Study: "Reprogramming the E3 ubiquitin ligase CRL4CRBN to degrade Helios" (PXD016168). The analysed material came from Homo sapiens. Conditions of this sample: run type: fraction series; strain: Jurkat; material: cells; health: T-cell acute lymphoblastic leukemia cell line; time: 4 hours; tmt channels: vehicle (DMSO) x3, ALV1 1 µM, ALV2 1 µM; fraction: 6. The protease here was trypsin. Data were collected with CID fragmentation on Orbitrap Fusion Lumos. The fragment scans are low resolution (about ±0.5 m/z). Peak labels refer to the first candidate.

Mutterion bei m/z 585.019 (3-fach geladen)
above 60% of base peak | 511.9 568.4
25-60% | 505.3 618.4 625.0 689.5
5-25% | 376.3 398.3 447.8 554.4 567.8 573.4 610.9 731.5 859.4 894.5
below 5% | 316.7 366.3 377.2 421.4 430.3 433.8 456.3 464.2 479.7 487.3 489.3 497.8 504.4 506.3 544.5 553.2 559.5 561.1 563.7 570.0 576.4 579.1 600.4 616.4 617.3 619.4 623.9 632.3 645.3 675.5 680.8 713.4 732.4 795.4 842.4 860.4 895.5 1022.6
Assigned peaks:
ion	m/z
y1	376.3
y2	505.3
y3	618.4
y4	731.5
y5	859.4
y5++	430.3
y9++	645.3
b2	464.2
b4	632.3
b5	795.4
b5++	398.3
b6	894.5
b6++	447.8
b7	1022.6
b7++	511.9
b8++	568.4
b9++	625.0
b10++	689.5
y2-H2O	487.3
y3-H2O	600.4
y5-H2O++	421.4
y1 iso1	377.2
y2 iso1	506.3
y3 iso1	619.4
y4 iso1	732.4
y5 iso1	860.4
b6 iso1	895.5
Match: [TMT6plex]-PHPAYVQLLEK[TMT6plex] (0.99)
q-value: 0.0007
Residues the ladder does not order: P1-H2, P3-A4